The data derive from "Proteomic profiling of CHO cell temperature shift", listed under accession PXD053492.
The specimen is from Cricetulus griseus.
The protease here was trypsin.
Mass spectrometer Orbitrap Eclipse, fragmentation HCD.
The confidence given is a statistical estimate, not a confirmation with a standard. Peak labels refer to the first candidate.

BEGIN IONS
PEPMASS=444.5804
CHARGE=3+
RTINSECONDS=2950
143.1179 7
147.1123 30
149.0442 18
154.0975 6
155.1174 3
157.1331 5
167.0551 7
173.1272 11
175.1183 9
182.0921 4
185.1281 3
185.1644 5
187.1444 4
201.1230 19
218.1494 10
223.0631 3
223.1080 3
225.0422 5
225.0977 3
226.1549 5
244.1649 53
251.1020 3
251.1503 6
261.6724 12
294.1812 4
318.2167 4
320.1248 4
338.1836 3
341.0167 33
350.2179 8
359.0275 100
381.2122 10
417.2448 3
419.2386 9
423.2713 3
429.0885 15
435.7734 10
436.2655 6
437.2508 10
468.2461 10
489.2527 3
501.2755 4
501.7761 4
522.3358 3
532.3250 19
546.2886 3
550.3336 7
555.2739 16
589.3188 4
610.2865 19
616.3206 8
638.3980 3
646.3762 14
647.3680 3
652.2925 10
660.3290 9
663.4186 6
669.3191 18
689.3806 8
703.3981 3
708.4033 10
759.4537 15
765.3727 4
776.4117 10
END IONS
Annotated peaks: 147.1123 y1, 185.1644 a2, 201.1230 y2-NH3, 218.1494 y2, 338.1836 int(IHS), 350.2179 b3, 381.2122 y3, 419.2386 b4-H2O, 437.2508 b4, 468.2461 y4, 522.3358 a5, 532.3250 b5-H2O, 550.3336 b5, 555.2739 y5, 652.2925 y6-NH3, 663.4186 b6, 669.3191 y6, 759.4537 b7-H2O, 765.3727 y7-NH3
Proposed peptides:
1) VIHSILNSSYAK 99%
Modified residues: none; Chemical formula: C60H98N16O18; Theoretical neutral mass: 1330.7245 Da; Explained intensity: 32%